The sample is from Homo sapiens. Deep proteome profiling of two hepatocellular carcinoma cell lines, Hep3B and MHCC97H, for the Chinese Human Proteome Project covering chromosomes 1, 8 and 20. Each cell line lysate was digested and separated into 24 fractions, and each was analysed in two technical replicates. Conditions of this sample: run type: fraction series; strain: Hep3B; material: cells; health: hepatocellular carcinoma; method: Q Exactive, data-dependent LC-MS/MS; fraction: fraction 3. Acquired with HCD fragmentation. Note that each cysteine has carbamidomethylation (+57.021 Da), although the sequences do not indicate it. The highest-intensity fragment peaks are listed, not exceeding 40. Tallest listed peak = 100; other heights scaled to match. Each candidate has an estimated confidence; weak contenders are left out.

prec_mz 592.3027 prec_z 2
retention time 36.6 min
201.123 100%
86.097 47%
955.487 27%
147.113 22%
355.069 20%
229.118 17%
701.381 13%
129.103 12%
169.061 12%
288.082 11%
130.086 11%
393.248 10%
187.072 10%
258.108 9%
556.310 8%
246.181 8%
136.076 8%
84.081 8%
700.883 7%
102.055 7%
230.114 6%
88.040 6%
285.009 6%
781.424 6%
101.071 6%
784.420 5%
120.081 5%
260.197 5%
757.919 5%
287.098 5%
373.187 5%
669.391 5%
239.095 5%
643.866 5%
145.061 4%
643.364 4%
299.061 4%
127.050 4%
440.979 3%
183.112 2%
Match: DLGNDLYFVK - very high
Molecular formula: C55H82N12O17
Calculated monoisotopic mass: 1182.5921 Da
Matched intensity: 66%
Bonds covered: 7 of 9
Protein match: RNA polymerase-associated protein LEO1 (LEO1, Q8WVC0)
Taxon: Homo sapiens
Precursor neutral mass: 1182.591 Da
Explained peaks:
* 84.081 = imm K-17
* 86.097 = imm L/I
* 88.040 = a1
* 120.081 = imm F
* 129.103 = y1-18
* 130.086 = y1-17
* 136.076 = imm Y
* 147.113 = y1
* 201.123 = a2
* 229.118 = b2
* 246.181 = y2
* 287.098 = int GND
* 393.248 = y3
* 556.310 = y4
* 669.391 = y5
* 784.420 = y6
* 955.487 = y8